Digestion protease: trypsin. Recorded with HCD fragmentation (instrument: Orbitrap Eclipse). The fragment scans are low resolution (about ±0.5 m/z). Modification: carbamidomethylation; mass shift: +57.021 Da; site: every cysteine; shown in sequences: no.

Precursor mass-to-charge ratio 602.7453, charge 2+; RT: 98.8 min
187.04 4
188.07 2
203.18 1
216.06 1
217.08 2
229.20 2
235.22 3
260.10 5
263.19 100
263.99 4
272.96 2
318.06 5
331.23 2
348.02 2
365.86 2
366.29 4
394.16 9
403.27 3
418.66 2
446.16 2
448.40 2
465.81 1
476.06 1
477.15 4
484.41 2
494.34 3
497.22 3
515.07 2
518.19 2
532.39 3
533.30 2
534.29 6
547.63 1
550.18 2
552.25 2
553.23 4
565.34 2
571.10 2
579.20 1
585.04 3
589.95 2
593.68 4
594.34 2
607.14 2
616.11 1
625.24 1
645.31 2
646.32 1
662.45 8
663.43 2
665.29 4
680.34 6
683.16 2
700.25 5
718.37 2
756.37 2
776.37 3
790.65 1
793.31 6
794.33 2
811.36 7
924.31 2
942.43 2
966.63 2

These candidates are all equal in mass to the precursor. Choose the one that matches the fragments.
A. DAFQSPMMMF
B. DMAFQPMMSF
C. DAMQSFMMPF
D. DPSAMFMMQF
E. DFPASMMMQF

Option C.

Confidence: confident, 99%
Matched peaks: 263.19 y2, 394.16 y3, 811.36 b7, 680.34 b6, 793.31 b7-H2O, 318.06 b3, 187.04 b2, 446.16 b4